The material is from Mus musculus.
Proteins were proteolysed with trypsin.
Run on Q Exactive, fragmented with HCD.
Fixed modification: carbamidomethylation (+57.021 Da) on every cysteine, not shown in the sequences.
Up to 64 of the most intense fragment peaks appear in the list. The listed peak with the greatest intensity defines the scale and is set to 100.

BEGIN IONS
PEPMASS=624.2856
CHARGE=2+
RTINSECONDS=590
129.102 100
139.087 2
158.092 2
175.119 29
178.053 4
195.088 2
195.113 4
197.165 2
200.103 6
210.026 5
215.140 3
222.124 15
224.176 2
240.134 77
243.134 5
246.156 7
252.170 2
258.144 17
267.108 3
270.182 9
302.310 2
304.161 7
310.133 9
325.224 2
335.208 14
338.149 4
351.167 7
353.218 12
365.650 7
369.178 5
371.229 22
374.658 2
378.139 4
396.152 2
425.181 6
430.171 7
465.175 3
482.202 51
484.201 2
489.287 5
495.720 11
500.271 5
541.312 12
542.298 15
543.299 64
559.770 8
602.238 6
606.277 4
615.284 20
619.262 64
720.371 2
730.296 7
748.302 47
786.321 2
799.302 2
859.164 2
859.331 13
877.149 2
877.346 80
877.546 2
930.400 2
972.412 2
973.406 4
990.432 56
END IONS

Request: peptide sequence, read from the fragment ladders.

The 2+ precursor at m/z 624.2856 corresponds to a neutral mass of 1246.557 Da.

Here is the y series, read from the C-terminus and starting from water plus a proton (19.018):
y1 175.119: +156.101 = R
y2 338.149: +163.030 = M(+31.99)
y3 425.181: +87.032 = S
y4 482.202: +57.021 = G
y5 619.262: +137.060 = H
y6 748.302: +129.040 = E
y7 877.346: +129.044 = E
y8 990.432: +113.086 = L/I
From the end of the y ladder to the whole peptide (MH+): 257.13 = a gap that fits A + W, or E + K, or R + T (order open)

Reading the b ions from the N-terminus, with a proton (1.007) as the start:
b2 258.144: +257.137 = a gap that fits E + K, or R + T (order open)
b3 371.229: +113.085 = L/I
b4 500.271: +129.042 = E

These steps get as far as {257.137}LEEHGSM(+31.99)R, leaving the gaps open. Leu and Ile weigh the same, so both are written L.

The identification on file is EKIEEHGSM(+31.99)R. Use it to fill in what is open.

257.137 = EK (calculated 257.138)
Calculated mass 1246.561 Da; observed 1246.557 Da.

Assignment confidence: 90%
Peak annotations:
- 158.092: y1-17
- 175.119: y1
- 195.088: internal HG
- 215.140: internal IE-28
- 240.134: b2-18
- 243.134: internal IE
- 258.144: b2
- 267.108: internal EH
- 310.133: y5(2+)
- 338.149: y2
- 353.218: b3-18
- 365.650: y6-18(2+)
- 371.229: b3
- 374.658: y6(2+)
- 378.139: internal EEH-18
- 396.152: internal EEH
- 425.181: y3
- 430.171: y7-18(2+)
- 465.175: y4-17
- 482.202: y4
- 495.720: y8(2+)
- 500.271: b4
- 559.770: y9(2+)
- 602.238: y5-17
- 615.284: precursor-18(2+)
- 619.262: y5
- 730.296: y6-18
- 748.302: y6
- 859.331: y7-18
- 877.346: y7
- 972.412: y8-18
- 973.406: y8-17
- 990.432: y8